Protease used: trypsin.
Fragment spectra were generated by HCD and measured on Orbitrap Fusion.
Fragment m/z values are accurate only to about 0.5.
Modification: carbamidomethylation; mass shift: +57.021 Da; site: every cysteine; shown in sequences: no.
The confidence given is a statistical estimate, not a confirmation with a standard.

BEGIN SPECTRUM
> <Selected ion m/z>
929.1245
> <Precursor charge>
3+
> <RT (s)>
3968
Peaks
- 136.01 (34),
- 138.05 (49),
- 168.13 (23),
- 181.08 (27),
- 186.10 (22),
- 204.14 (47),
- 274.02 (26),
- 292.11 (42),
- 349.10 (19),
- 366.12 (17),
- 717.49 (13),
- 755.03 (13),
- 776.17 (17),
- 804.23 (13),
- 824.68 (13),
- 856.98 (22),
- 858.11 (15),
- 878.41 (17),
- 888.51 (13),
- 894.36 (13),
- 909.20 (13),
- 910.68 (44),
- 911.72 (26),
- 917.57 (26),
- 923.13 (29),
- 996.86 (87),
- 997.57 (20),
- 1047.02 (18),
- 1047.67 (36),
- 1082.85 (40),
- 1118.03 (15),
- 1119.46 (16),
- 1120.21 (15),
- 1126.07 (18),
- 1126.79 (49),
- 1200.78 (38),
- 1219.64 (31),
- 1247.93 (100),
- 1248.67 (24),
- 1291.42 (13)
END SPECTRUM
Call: YQGWSATPIANGSLGHDIHHPRGDAK [0.90]
Chemical formula: C122H181N39O37
Explained intensity: 43%
Neutral mass: 2784.352 Da
Specificity: one end was not made by the enzyme
Order taken from the database: Y1-Q2, P8-D17, H19-D24, A25-K26
Fragment assignments:
1247.93,y24²⁺
996.86,y19²⁺
292.11,b2
1082.85,y21²⁺
136.01,Imm-Y
923.13,prec-H2O³⁺
274.02,b2-H2O or y5²⁺
917.57,y8
856.98,b24³⁺
349.10,b3
1126.07,y22²⁺
1047.02,y20²⁺
878.41,b17²⁺